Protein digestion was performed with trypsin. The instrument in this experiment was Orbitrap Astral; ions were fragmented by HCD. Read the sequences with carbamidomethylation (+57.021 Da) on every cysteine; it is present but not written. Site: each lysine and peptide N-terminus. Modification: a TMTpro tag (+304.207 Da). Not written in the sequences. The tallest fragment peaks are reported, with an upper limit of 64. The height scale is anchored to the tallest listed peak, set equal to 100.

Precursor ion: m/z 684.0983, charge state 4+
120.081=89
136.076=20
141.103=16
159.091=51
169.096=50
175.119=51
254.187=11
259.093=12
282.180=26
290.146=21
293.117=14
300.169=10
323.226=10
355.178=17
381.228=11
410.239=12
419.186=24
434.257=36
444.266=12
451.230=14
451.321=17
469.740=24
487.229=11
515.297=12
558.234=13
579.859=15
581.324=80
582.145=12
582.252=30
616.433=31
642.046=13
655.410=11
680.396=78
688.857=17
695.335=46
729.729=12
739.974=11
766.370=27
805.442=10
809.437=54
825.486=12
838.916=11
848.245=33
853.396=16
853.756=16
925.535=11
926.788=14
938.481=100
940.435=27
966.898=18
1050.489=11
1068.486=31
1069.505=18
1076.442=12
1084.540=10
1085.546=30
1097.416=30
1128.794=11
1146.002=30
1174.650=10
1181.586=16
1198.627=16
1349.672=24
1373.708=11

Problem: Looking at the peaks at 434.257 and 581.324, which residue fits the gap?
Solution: They sit 147.067 apart, and that matches phenylalanine (F) (residue mass 147.068).

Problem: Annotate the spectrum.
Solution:
- 938.481: b_5
- 120.081: F immonium
- 581.324: b_2
- 680.396: b_3
- 809.437: b_4
- 175.119: y_1
- 159.091: W immonium
- 169.096: internal PA
- 695.335: y_5
- 434.257: b_1
- 1068.486: y_9
- 1085.546: b_6
- 582.252: y_4
- 940.435: y_8
- 766.370: y_6
- 282.180: internal PAI
- 1349.672: y_12
- 419.186: y_3
- 290.146: y_2
- 136.076: Y immonium
- 355.178: internal WPA
- 141.103: internal PA-CO
- 1198.627: b_7
- 853.396: y_7
- 1181.586: y_10
- 410.239: internal PAIQ
- 259.093: internal EE
- 1050.489: y_9-H2O
- 300.169: internal IW

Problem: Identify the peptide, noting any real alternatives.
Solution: EFVEEFIWPAIQSSALYEDR
Est. probability: 0.99

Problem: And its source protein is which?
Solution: Argininosuccinate synthase (ASS1, P00966), residues 67 to 86.

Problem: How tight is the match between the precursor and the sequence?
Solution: Calc. m/z 684.0987, error -0.6 ppm.

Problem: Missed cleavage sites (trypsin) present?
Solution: Zero missed sites.

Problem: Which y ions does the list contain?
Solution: y1, y2, y3, y4, y5, y6, y7, y8, y9, y10 and y12.